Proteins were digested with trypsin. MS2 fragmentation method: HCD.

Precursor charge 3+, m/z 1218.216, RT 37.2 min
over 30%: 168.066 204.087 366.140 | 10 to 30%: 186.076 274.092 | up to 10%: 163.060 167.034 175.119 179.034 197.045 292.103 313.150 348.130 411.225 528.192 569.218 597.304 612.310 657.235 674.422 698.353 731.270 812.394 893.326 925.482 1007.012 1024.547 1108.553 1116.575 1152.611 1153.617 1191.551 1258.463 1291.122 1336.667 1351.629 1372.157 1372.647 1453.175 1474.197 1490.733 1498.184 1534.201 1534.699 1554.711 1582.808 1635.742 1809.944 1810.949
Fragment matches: 411.225 is y3 +YTK, 597.304 is y4 +W, 698.353 is y5 +T, 812.394 is y6 +N, 925.482 is y7 +L, 1024.547 is y8 +V, 1152.611 is y9 +Q, 1582.808 is y13, 168.066 is HexNAc-2H2O, 186.076 is HexNAc-H2O, 204.087 is HexNAc, 274.092 is NeuAc-H2O, 292.103 is NeuAc, 366.140 is HexHexNAc, 528.192 is Hex2HexNAc, 657.235 is HexHexNAcNeuAc, 1007.012 is Y1 2+, 1108.553 is Y2 2+, 1351.629 is Y5 2+, 1809.944 is Y0, 1153.617 is y9 isotope, 1810.949 is Y0 isotope
Putative peptide: LNDTTLQVLNTWYTK, glycosylated (about 1841 Da of glycan, composition uncertain), taking the precursor as the M+2 isotope peak
How sure: highly likely